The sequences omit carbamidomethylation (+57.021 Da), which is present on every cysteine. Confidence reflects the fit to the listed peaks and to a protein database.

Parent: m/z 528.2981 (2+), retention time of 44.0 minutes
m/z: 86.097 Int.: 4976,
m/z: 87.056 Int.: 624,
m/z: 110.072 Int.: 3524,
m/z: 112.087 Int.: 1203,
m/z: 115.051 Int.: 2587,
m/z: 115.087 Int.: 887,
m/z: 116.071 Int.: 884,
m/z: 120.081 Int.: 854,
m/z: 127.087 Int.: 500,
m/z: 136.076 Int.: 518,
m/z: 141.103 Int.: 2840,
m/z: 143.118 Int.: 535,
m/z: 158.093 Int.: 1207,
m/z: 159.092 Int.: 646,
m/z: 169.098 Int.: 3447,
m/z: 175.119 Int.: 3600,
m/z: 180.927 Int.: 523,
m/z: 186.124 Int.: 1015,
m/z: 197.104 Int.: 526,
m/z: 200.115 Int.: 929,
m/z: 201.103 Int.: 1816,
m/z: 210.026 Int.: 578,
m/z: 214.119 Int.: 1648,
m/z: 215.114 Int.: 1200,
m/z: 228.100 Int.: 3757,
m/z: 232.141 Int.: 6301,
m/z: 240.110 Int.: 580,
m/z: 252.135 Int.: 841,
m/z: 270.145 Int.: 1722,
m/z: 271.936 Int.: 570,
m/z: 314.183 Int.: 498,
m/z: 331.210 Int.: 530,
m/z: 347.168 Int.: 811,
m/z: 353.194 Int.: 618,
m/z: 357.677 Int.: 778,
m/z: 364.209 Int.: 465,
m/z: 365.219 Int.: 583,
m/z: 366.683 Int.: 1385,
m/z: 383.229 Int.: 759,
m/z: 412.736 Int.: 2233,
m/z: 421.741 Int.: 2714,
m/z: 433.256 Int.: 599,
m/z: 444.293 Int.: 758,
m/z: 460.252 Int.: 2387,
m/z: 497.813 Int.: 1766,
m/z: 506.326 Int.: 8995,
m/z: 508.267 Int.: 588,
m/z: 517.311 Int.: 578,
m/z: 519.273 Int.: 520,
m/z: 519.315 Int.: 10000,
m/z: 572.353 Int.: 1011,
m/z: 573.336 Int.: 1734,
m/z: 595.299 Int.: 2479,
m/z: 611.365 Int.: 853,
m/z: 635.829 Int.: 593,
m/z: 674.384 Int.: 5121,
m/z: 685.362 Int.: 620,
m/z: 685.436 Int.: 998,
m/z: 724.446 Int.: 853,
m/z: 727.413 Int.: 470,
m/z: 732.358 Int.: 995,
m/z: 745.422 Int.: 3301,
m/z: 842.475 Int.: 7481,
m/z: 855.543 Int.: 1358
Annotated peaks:
ion	m/z
y_8	842.475
y_2	232.141
y_6	674.384
immonium L/I	86.097
y_1	175.119
internal PA	169.098
y_7	745.422
internal PA-CO	141.103
y_8++	421.741
b_1	115.051
y_4	460.252
y_8-H2O++	412.736
y_5	573.336
internal PAT	270.145
b_2	214.119
y_1-NH3	158.093
immonium R-NH3	112.087
y_2-NH3	215.114
a_2	186.124
internal PAT-H2O	252.135
y_3	347.168
internal PATI	383.229
a_1	87.056
y_7-H2O	727.413
y_7-H2O++	364.209
Putative IDs:
  [+43.0058]-AVPATIIDGR, 90%
Modifications: carbamylation on the N-terminus | Monoisotopic mass: 1054.5771 Da | Precursor mass error: +4.3 ppm | Cleavages seen: 9 of 9 | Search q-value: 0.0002 | Source protein: Putative Thioredoxin (NITINOP_2086, A0A0S4KZB4) | Position in protein: 54-63 | Neutral mass: 1054.582 Da

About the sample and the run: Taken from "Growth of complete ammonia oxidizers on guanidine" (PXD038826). Sample origin: Candidatus Nitrospira inopinata. Digestion: trypsin. Instrument: Q Exactive HF (fragmentation by HCD).